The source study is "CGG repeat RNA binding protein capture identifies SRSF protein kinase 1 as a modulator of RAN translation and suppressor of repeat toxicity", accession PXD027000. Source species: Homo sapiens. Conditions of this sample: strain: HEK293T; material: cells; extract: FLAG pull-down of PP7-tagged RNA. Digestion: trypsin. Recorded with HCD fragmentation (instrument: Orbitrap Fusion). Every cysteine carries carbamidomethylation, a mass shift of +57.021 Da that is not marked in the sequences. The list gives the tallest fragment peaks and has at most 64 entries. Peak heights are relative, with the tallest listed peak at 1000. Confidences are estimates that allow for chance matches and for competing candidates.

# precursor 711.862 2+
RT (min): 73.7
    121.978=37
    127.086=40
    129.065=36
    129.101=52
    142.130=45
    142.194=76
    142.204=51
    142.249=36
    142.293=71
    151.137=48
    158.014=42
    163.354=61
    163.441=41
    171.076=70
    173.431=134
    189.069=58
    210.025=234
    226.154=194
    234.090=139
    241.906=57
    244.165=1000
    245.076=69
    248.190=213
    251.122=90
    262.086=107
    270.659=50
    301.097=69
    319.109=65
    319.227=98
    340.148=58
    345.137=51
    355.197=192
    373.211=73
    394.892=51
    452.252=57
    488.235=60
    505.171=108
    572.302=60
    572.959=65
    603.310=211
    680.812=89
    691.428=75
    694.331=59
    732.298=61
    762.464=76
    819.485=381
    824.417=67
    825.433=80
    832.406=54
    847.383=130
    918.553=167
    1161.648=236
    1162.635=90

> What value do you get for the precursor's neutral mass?
In daltons, 1421.709, from (m/z − 1.00728) × 2.

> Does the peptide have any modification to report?
Yep: a SILAC label on K15.

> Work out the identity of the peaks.
m/z 151.137: y1
m/z 248.190: y2
m/z 319.227: y3
m/z 691.428: y7
m/z 762.464: y8
m/z 819.485: y9
m/z 918.553: y10
m/z 1161.648: y13
m/z 262.086: b2
m/z 319.109: b3
m/z 505.171: b5
m/z 732.298: b8
m/z 301.097: b3-18
m/z 234.090: a2
m/z 345.137: int. TGGE
m/z 373.211: int. TSAL

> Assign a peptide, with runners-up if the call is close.
CTGGEVGATSALAPK(+4.03)
Estimated probability: 99%
Alternative assignments: none close

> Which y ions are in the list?
y1, y2, y3, y7, y8, y9, y10 and y13.

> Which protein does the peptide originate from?
Large ribosomal subunit protein uL11 (RPL12, P30050), residues 17 to 31.

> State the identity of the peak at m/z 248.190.
Ion: y2. m/z: 248.190. Corresponds to the last 2 residues (PK), charge 1+.